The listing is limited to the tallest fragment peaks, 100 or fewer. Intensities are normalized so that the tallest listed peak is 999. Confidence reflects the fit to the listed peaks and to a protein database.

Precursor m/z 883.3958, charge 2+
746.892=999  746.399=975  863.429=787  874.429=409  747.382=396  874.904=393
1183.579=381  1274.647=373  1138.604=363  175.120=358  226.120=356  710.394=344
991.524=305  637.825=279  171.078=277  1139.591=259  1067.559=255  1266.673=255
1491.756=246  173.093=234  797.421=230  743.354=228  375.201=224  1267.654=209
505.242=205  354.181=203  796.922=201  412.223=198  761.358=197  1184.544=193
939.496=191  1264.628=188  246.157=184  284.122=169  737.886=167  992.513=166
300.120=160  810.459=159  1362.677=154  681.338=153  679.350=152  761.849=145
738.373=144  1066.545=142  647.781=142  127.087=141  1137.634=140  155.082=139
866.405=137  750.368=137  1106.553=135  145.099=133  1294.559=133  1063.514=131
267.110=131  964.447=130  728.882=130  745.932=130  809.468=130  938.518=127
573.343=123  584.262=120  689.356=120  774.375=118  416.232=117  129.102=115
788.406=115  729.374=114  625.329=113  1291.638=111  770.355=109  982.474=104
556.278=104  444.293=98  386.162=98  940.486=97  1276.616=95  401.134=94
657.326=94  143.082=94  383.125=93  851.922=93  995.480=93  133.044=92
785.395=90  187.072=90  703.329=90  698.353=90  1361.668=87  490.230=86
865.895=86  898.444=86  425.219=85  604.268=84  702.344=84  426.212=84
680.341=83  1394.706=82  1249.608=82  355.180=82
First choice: EDC(cam)SPADKPYIDEAR
Match probability: 99%
Matched intensity: 17%; Bond coverage: 10 of 14; Measured neutral mass: 1764.777 Da; Residues the ladder does not order: E1-D2, P5-A6, P9-I11
Assigned peaks: 133.044 Imm-C(cam); 175.120 y1; 246.157 y2; 375.201 y3; 490.230 y4; 637.825 y11^2+; 681.338 y12^2+; 761.358 y13^2+; 863.429 y7; 991.524 y8; 1106.553 y9; 1274.647 y11; 1361.668 y12

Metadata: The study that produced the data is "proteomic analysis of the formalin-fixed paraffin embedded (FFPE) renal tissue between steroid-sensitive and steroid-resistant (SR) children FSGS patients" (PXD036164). The specimen is from Homo sapiens. Proteins were cut into peptides with trypsin. Instrument: Q Exactive HF, HCD.